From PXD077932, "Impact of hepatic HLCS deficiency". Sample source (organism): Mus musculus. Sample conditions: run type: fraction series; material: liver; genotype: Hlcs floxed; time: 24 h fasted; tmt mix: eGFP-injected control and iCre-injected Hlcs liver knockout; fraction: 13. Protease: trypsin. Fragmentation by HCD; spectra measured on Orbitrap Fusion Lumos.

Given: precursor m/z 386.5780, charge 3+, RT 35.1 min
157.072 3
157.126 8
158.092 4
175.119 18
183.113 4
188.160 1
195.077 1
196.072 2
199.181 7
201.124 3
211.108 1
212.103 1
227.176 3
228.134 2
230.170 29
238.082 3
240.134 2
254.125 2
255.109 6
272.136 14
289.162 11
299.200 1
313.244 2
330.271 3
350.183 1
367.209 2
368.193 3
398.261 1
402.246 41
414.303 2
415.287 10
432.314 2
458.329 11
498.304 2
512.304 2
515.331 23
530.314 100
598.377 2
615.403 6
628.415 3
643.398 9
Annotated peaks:
- 158.092: y1-NH3
- 175.119: y1
- 199.181: internal LL-CO
- 227.176: internal LL
- 228.134: internal LN
- 230.170: intact tag
- 272.136: y2-NH3
- 289.162: y2
- 330.271: a1
- 398.261: b2-NH3
- 402.246: y3
- 415.287: b2
- 498.304: y4-NH3
- 512.304: b3-H2O
- 515.331: y4
- 530.314: b3
- 615.403: a4
- 628.415: y5
- 643.398: b4
Call: K(tmt)GDLLLNR
Certainty: 80%
Also possible: (tmt)-KGDLLLNR (prob. 15%)
From protein: 26S proteasome non-ATPase regulatory subunit 6 (Psmd6, Q99JI4)
Residues: 372-379
Species: Mus musculus
Neutral mass: 1156.712 Da